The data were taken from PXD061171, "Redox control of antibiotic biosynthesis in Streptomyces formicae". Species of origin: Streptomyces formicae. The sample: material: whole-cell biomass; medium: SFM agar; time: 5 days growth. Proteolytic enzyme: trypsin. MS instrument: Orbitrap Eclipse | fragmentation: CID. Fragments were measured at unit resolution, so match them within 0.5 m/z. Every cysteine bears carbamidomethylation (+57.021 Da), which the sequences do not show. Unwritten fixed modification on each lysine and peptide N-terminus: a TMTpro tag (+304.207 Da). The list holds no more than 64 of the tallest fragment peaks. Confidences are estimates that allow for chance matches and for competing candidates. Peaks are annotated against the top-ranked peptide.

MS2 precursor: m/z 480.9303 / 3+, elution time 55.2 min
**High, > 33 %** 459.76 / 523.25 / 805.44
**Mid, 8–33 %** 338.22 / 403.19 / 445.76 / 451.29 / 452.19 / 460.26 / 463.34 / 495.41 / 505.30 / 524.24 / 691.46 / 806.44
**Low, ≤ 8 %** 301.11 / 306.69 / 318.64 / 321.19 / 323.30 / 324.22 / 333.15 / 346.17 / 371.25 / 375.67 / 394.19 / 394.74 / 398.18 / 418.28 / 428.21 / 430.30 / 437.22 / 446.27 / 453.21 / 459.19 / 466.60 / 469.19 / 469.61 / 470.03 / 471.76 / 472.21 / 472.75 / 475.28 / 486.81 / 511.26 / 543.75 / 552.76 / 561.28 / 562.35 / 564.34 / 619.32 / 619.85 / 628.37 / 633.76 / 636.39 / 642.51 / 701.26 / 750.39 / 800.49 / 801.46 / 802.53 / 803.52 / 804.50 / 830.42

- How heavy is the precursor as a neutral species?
  Taking the proton mass 1.00728 off the m/z and then multiplying by 3 gives 1439.769 Da.

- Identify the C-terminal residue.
  Arginine, symbol R.

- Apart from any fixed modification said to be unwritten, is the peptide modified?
  No reportable modification.

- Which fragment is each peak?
  m/z 338.22: y2
m/z 403.19: b5^2+
m/z 452.19: y3
m/z 453.21: y3 isotope
m/z 459.76: b6^2+
m/z 495.41: b7^2+
m/z 505.30: b2
m/z 523.25: y4
m/z 524.24: y4 isotope
m/z 636.39: y5
m/z 691.46: b4
m/z 750.39: y6
m/z 805.44: b5
m/z 806.44: b5 isotope

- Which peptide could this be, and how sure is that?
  {"TVGENIANYR": 0.99}